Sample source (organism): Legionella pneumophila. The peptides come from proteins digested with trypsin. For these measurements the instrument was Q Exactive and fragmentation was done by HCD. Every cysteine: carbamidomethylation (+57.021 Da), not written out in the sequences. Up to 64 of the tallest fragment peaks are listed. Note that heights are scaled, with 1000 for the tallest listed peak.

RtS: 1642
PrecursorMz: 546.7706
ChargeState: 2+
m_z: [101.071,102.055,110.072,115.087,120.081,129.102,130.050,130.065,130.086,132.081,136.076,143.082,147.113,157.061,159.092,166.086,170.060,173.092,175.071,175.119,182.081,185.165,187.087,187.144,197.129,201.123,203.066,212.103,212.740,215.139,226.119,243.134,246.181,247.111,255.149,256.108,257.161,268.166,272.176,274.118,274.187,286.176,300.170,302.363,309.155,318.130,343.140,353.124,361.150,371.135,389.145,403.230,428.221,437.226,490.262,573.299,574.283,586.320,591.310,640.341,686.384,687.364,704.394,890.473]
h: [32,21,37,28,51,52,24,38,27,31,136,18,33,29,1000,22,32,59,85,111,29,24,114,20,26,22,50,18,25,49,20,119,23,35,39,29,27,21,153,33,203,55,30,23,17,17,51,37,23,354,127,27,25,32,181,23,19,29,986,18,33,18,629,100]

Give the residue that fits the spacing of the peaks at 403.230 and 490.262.
The observed gap, 87.032, agrees with the residue mass of serine (S), 87.032.

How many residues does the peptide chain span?
The peptide has 9 residues.

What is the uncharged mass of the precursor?
First m/z − 1.00728, then × 2: 1091.527 Da.

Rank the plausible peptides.
DSWITSQ[Deamidated]VR [99%]

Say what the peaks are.
y1 +R	175.119
y2 +V	274.187
y3 +Q[Deamidated]	403.230
y4 +S	490.262
y5 +T	591.310
y6 +I	704.394
y7 +W	890.473
b2 +DS	203.066
b3 +W	389.145
y2-NH3	257.161
y5-H2O	573.299
y5-NH3	574.283
y6-H2O	686.384
y6-NH3	687.364
y7-NH3++	437.226
b3-H2O	371.135
a2	175.071
a3	361.150
int. IT-CO	187.144
int. IT-H2O	197.129
int. IT	215.139
int. SW-H2O	256.108
int. WI-CO	272.176
int. SW	274.118
int. WI	300.170
int. TSQ[Deamidated]	318.130
immonium W	159.092

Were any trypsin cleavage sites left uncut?
Count: 0.

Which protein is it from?
BON domain-containing protein (O6C86_11120, A0AAN5T4S9), residues 124 to 132; number of other genes with the same peptide: 5.